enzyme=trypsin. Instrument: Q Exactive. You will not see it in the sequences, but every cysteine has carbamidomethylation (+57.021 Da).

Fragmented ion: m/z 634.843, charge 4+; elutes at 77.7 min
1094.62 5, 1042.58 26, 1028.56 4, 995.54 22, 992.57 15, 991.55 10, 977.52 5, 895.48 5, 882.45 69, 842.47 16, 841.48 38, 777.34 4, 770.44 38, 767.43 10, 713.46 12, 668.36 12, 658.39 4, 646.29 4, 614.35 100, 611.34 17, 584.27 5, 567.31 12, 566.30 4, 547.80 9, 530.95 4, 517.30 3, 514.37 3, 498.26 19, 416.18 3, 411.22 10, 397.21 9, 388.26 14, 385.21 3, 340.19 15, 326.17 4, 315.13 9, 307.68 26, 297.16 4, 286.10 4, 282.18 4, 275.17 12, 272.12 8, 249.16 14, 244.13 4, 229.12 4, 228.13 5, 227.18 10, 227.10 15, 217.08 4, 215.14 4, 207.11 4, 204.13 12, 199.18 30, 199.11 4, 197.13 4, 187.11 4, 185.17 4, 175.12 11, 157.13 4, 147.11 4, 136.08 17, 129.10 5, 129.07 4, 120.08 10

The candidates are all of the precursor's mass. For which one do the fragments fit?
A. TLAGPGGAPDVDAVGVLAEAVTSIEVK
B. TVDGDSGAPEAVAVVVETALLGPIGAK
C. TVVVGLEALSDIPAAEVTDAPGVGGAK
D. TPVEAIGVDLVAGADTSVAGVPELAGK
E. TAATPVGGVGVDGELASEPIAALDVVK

Select D (TPVEAIGVDLVAGADTSVAGVPELAGK).

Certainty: secure, 99%
Fragment annotation:
| m/z | ion |
|---|---|
| 614.35 | y6 |
| 882.45 | b9 |
| 841.48 | y9 |
| 770.44 | y8 |
| 307.68 | y6++ |
| 995.54 | b10 |
| 498.26 | b5 |
| 611.34 | b6 |
| 842.47 | y9 iso1 |
| 340.19 | int PEL |
| 227.10 | int PE |
| 388.26 | y4 |
| 668.36 | b7 |
| 275.17 | y3 |
| 567.31 | int PVEAIG |
| 204.13 | y2 |
| 411.22 | int PELA |
| 767.43 | b8 |
| 397.21 | int PVEA |
| 315.13 | int AGAD |
| 272.12 | int GVD |
| 129.10 | y1-H2O |
| 228.13 | int VAG |
| 977.52 | b10-H2O |
| 1094.62 | b11 |
| 129.07 | int AG |
| 229.12 | int VE |
| 187.11 | y2-NH3 |
| 197.13 | int PV |
| 326.17 | int PVE |
| 199.11 | b2 |
| 217.08 | int DT |
| 147.11 | y1 |
| 517.30 | y5 |
| 385.21 | int IGVD |